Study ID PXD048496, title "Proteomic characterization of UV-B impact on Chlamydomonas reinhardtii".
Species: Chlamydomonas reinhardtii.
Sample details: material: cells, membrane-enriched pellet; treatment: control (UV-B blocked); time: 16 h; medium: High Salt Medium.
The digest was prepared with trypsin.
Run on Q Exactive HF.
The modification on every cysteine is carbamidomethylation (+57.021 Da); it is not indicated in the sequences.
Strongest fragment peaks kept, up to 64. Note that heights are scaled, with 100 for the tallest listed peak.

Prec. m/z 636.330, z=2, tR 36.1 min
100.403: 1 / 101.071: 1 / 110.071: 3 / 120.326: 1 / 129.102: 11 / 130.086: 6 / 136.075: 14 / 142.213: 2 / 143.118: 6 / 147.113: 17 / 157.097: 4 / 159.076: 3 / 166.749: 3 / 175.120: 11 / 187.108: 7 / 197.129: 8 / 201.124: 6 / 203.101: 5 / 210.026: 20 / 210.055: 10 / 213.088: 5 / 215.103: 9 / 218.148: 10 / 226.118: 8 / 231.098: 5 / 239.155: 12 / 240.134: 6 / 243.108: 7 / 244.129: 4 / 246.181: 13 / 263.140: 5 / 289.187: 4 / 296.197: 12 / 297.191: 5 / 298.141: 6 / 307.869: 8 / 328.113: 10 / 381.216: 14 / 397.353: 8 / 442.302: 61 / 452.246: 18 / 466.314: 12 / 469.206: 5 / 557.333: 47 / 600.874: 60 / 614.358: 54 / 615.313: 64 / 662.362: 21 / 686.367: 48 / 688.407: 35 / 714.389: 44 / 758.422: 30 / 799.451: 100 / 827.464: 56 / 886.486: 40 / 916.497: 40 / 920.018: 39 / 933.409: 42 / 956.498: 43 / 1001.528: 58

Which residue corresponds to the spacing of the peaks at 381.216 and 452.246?
Difference 71.030, in line with alanine (A) (residue mass 71.037).

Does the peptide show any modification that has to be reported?
None.

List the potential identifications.
  VDTELVYAYAK (99%)

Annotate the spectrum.
615.313 -> y5; 827.464 -> y7; 714.389 -> y6; 956.498 -> y8; 452.246 -> y4; 147.113 -> y1; 381.216 -> y3; 136.075 -> immonium Y; 129.102 -> y1-H2O; 218.148 -> y2; 215.103 -> b2; 187.108 -> a2; 201.124 -> y2-NH3; 298.141 -> b3-H2O; 130.086 -> y1-NH3; 469.206 -> YAYA internal
Further peaks fit a co-eluting peptide: VGLNSIEDPVVK, 2+, precursor 635.35. Ions: 157.097 -> b2; 246.181 -> y2; 442.302 -> y4; 557.333 -> y5; 686.367 -> y6; 799.451 -> y7; 886.486 -> y8